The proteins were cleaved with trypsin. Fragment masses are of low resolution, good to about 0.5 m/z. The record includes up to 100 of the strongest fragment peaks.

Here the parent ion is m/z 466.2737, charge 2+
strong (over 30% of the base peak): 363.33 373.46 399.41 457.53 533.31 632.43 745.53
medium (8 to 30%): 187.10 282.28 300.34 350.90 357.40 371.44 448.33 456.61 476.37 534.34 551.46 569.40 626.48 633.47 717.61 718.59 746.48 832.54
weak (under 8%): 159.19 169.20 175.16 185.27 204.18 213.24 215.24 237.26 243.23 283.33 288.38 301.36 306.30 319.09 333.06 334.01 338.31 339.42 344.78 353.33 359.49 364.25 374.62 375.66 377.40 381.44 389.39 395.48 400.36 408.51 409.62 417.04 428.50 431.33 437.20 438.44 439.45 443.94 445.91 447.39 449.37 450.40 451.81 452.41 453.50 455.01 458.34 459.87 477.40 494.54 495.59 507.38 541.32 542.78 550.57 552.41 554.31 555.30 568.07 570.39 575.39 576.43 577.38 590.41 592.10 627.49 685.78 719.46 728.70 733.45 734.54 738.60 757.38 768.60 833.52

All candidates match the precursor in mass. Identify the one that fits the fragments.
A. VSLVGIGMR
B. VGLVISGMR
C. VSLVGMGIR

A (VSLVGIGMR). Matched b and y ions: 17 for A, 10 for B and 15 for C.

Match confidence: near certain
Interpreted peaks:
159.19	a2
169.20	b2-H2O
175.16	y1
187.10	b2
282.28	b3-H2O
300.34	b3
306.30	y2
363.33	y3
364.25	y3 13C
371.44	a4
373.46	y7^2
381.44	b4-H2O
399.41	b4
400.36	b4 13C
438.44	b5-H2O
439.45	b5-H2O 13C
457.53	precursor-H2O^2
476.37	y4
477.40	y4 13C
533.31	y5
534.34	y5 13C
551.46	b6-H2O
552.41	b6-H2O 13C
569.40	b6
570.39	b6 13C
626.48	b7
627.49	b7 13C
632.43	y6
633.47	y6 13C
745.53	y7
746.48	y7 13C
757.38	b8
832.54	y8
833.52	y8 13C